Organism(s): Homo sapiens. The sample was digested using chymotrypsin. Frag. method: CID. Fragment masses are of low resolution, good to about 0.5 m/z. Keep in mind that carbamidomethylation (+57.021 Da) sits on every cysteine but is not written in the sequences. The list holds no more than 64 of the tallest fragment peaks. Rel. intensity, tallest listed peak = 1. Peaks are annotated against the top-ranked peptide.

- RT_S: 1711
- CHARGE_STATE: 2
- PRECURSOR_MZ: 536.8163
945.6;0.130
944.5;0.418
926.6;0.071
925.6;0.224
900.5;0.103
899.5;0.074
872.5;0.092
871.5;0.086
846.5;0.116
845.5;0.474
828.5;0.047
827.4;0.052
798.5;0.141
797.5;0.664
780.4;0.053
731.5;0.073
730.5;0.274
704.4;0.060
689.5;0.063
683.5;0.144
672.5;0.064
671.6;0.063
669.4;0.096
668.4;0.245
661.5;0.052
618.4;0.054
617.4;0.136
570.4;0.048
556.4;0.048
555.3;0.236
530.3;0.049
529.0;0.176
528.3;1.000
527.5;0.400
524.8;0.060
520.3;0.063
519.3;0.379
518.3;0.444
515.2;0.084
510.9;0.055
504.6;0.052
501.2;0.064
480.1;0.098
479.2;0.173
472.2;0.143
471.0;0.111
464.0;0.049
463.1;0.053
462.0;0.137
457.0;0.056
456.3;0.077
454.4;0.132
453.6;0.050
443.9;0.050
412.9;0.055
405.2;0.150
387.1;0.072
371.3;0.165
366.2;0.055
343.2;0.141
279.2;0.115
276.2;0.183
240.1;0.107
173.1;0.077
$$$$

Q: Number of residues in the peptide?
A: 9 residues in total.

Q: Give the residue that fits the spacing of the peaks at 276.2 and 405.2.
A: For a gap of 129.0, the match is glutamate (E), with residue mass 129.0.

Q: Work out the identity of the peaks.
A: b7 at 797.5; y7 at 845.5; y4 at 518.3; y8 at 944.5; p-H2O++ at 527.5; y6 at 730.5; b6 at 668.4; b5 at 555.3; b8 at 925.6; y2 at 276.2; y3 at 405.2; b7 M+1 at 798.5; b3 at 343.2; y5 at 617.4; y8 M+1 at 945.6; y7 M+1 at 846.5; b6 M+1 at 669.4; b4 at 456.3; y6 M+1 at 731.5; y3-H2O at 387.1; y4-NH3 at 501.2; y5 M+1 at 618.4; b7-NH3 at 780.4; y7-H2O at 827.4; b5 M+1 at 556.4

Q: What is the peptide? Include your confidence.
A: KVDLVLEKE, 99%

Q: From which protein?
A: Ganglioside GM2 activator (GM2A, P17900), residues 81 to 89.

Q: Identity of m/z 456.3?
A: m/z 456.3 = b4; the first 4 residues (KVDL), charge 1+.

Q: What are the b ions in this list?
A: b3, b4, b5, b6, b7 and b8.

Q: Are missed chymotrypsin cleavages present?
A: Missed cleavage count: 2; located after L4 and L6.